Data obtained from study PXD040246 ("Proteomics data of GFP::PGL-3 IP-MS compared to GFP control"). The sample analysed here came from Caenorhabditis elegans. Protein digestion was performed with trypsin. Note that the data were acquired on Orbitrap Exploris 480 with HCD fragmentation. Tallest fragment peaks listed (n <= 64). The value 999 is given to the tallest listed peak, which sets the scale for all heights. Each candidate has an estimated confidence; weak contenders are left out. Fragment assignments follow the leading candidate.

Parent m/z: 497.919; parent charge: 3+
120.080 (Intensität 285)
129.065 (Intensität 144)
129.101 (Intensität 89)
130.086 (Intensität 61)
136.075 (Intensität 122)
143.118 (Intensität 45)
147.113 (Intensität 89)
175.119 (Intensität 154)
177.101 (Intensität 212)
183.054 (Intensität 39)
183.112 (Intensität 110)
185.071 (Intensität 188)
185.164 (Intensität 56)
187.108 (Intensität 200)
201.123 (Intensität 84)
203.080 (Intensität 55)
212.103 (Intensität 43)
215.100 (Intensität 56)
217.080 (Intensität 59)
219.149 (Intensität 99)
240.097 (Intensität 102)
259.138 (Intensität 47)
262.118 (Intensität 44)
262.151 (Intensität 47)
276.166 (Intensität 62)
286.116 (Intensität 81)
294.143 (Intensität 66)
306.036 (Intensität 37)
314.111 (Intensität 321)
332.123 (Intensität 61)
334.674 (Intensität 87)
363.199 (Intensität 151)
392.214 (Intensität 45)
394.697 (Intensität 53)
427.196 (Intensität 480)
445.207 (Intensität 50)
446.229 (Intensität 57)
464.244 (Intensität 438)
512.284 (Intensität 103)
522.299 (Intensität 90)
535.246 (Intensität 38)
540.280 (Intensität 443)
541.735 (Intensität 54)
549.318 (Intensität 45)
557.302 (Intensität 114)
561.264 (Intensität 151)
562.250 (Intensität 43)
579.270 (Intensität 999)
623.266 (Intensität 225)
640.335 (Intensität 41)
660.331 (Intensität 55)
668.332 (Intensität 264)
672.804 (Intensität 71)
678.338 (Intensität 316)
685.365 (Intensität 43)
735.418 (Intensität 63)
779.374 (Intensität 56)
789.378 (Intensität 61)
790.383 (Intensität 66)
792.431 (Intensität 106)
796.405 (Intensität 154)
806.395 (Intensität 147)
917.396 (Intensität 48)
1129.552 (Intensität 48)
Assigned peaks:
175.119 → y1
276.166 → y2
363.199 → y3
464.244 → y4
579.270 → y5
678.338 → y6
806.395 → y7
332.123 → b2
445.207 → b3
1129.552 → b9
259.138 → y2-NH3
446.229 → y4-H2O
561.264 → y5-H2O
562.250 → y5-NH3
660.331 → y6-H2O
789.378 → y7-NH3
394.697 → y7-H2O^2
314.111 → b2-H2O
427.196 → b3-H2O
540.280 → b4-H2O
668.332 → b5-H2O
796.405 → b6-H2O
187.108 → int VD-CO
215.100 → int VD
217.080 → int DT
Possible sequences:
1) EW[Oxidation]LLQQVDTSTR (50%)
2) W[Oxidation]ELLQQVDTSTR (20%)
Observed mass: 1490.735 Da